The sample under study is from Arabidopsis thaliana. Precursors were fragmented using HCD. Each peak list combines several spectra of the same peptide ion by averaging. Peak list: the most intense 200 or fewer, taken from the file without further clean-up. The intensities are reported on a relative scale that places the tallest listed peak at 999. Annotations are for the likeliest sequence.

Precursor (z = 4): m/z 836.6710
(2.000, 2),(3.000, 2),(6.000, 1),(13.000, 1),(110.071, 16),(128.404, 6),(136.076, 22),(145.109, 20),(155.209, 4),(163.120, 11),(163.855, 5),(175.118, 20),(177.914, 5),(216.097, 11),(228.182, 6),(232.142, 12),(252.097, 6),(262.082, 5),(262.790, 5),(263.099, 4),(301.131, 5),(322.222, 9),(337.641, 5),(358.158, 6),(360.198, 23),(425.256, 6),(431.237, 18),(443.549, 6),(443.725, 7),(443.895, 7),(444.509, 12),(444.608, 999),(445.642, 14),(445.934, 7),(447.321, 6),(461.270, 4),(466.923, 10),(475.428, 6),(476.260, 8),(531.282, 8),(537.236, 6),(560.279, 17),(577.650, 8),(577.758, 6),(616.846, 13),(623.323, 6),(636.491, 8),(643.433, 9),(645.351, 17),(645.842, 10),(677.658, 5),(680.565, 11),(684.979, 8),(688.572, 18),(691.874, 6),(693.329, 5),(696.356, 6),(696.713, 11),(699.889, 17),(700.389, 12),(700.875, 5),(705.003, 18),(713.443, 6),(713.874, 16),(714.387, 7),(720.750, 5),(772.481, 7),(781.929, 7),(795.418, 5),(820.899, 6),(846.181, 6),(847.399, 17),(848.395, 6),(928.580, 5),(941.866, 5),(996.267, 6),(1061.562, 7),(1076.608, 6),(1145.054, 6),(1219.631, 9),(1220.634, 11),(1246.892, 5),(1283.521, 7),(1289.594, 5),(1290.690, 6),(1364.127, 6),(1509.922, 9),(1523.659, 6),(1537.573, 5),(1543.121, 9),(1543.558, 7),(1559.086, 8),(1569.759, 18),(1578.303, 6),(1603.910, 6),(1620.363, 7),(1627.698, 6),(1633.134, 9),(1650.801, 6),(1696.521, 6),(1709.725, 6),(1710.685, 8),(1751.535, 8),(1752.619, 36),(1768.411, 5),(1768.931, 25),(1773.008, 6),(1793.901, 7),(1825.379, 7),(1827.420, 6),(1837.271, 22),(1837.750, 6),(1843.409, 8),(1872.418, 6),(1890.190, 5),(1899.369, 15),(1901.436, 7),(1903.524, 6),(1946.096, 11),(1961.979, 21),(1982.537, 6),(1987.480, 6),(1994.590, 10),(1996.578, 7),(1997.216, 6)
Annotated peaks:
H immonium 110.071
Y immonium 136.076
cleaved tag 145.109
y1 175.118
b1 232.142
b2 360.198
b3 431.237
y2 447.321
b11+++ 476.260
b4 560.279
b9++ 616.846
y4-CH4SO 643.433
b10++ 645.351
b10++ 13C 645.842
b11++ 713.874
b11++ 13C 714.387
y5-CH4SO 772.481
b12++ 795.418
b7 847.399
b7 13C 848.395
y7-CH4SO 1061.562
y9-CH4SO 1219.631
y9-CH4SO 13C 1220.634
Best hit: (+144.10)-SQAETGEIK(+144.10)GHYLN(+0.98)ATAGTC(+57.02)EEM(+15.99)IK(+144.10)R, probability 90%
Elemental formula: C132[13C]9H231N38[15N]3O48S2
Theoretical neutral mass: 3342.6550 Da
Intensity explained: 14%
Source protein: Ribulose bisphosphate carboxylase large chain (rbcL, O03042)
Protein positions: 228-253
Residues whose order the peaks leave open: T5-E7, I8-K9, L13-I24